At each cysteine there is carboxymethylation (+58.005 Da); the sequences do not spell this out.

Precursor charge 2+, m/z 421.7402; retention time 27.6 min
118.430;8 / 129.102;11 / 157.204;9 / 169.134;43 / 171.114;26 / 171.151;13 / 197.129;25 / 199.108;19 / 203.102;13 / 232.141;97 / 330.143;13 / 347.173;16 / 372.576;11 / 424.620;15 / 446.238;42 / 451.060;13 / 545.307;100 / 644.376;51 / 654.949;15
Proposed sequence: TPVVVDGR - 0.99
Molecular formula: C36H63N11O12
Monoisotopic mass: 841.4658 Da
Precursor error: +0.1 ppm
Bonds covered: 5 of 7
Observed mass: 841.466 Da
Residues the ladder does not order: T1-P2, G7-R8
Peak annotations:
- y5, 545.307
- y2, 232.141
- y6, 644.376
- internal PV-CO, 169.134
- y4, 446.238
- a2, 171.114
- internal PV, 197.129
- b2, 199.108
- y3, 347.173
- y3-NH3, 330.143

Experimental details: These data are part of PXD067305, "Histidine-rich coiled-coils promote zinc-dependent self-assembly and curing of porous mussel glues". The sample was taken from Mytilus edulis. Digestion: trypsin. Acquired on Orbitrap Fusion.